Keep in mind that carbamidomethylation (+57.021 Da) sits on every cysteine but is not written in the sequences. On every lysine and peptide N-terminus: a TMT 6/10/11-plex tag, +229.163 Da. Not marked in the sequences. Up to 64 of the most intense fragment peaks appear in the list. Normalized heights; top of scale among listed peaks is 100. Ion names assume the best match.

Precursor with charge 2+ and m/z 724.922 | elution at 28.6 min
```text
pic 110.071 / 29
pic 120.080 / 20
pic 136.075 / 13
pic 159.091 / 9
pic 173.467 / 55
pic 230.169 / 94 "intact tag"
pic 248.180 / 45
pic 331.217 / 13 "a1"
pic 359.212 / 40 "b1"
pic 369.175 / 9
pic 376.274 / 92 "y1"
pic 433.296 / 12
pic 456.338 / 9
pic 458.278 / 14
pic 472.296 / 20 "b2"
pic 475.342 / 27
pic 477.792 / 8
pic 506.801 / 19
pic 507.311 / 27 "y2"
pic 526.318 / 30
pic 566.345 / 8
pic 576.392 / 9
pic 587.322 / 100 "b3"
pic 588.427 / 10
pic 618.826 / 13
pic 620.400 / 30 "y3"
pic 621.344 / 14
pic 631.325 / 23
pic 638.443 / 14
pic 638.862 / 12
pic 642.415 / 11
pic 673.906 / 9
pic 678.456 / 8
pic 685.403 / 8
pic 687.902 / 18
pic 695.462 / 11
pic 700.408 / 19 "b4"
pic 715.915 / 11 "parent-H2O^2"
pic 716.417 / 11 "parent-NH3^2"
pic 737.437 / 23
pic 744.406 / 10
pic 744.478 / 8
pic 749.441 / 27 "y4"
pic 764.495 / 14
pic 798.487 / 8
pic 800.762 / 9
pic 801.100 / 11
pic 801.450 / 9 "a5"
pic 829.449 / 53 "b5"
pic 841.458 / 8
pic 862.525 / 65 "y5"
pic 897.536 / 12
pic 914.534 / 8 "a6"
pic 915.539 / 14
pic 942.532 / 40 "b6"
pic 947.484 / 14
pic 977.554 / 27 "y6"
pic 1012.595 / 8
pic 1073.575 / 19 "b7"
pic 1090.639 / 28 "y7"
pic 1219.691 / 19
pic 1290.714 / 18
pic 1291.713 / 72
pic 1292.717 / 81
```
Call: ELDIELMK
Confidence: 99%
Formula: C59[13C]8H115N11[15N]2O19S
Theoretical neutral mass: 1447.8362 Da
Cleavages seen: 7 of 7
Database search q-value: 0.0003
Protein match: Septin-type G domain-containing protein (CTHT_0011000, G0S0R8)
Organism: Chaetomium thermophilum

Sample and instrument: The specimen is from Thermochaetoides thermophila. Recorded for this sample: strain: CGMCC 3.17990; material: mycelium; medium: CCM medium; time: 3 days growth; temperature: 30, 50 and 55 °C mixed in one TMT set; fraction: 13. The protein sample was treated with trypsin for digestion. Run on Q Exactive Plus, fragmented with HCD.